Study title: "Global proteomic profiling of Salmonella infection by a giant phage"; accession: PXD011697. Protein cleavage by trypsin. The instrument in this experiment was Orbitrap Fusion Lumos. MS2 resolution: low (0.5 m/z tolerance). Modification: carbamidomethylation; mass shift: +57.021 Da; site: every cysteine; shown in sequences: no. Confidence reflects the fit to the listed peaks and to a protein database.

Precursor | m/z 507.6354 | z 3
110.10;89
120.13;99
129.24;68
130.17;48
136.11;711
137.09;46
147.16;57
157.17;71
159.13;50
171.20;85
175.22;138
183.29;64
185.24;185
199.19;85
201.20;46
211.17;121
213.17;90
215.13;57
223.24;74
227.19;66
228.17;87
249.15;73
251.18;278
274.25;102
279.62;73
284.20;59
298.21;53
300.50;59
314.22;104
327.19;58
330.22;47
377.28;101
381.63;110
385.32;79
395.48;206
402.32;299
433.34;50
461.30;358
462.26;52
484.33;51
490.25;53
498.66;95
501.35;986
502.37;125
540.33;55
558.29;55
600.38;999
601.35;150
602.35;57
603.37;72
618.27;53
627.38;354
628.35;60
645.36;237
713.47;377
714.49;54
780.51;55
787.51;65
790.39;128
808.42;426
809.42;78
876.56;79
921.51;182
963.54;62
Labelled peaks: imm. H = 110.10, imm. Y = 136.11, y1-H2O = 157.17, y1 = 175.22, a2 = 223.24, b2 = 251.18, y2 = 274.25, b6-H2O(2+) = 314.22, b3-H2O = 330.22, y3-NH3 = 385.32, y3 = 402.32, a4 = 433.34, b4 or b8(2+) = 461.30, y4-NH3 = 484.33, y4 = 501.35, y4+i = 502.37, b5-H2O = 540.33, b5 = 558.29, y5 = 600.38, y5+i = 601.35, b6 = 645.36, y6 = 713.47, y6+i = 714.49, b7-H2O = 790.39, b7 = 808.42, b7+i = 809.42, y7 = 876.56, b8 = 921.51, y8 = 963.54
Proposed peptides:
1) HLPLPSYLVVQVR	very strong
Mods: none
Calculated mass: 1519.8875 Da
Matched intensity: 69%
Backbone bonds with an ion: 9 of 12
Precursor neutral mass: 1519.884 Da
Order not shown by the fragments: H1-L2, P3-P5